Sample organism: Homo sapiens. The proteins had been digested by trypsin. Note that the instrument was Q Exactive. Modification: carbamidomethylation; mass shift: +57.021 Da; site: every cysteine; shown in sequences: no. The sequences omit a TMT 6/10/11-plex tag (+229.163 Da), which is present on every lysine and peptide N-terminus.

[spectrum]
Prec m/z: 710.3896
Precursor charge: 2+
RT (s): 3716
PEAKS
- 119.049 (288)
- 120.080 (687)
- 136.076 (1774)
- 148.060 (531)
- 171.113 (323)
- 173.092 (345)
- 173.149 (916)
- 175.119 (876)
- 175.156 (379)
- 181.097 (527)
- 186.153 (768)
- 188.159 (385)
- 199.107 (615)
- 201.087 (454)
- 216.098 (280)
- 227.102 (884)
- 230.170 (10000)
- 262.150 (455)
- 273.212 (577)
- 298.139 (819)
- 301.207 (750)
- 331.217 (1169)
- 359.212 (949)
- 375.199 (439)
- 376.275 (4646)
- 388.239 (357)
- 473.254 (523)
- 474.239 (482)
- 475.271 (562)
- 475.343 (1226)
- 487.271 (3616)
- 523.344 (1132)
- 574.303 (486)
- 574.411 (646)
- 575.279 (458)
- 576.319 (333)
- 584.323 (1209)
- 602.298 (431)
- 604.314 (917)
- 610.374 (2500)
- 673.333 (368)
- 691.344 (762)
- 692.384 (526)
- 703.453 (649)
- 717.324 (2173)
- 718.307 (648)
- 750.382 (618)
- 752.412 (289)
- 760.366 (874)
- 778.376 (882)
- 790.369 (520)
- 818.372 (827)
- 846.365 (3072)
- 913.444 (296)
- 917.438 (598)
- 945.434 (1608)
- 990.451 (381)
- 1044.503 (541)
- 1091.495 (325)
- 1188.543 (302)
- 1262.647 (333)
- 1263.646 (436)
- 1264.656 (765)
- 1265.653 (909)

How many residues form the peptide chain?
8 amino acid residues.

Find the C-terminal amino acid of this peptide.
It is lysine (K).

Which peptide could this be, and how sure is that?
#1 ENEDQ[+0.9840]VVK (99%)

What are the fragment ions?
376.275 y1; 475.343 y2; 574.411 y3; 703.453 y4; 359.212 b1; 473.254 b2; 602.298 b3; 717.324 b4; 846.365 b5; 945.434 b6; 1044.503 b7; 331.217 a1; 574.303 a3; 818.372 a5; 917.438 a6; 230.170 tag ion

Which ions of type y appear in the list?
y1, y2, y3 and y4.

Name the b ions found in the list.
b1, b2, b3, b4, b5, b6 and b7.

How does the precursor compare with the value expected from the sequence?
Theoretical m/z = 710.3902, thus error = -0.9 ppm.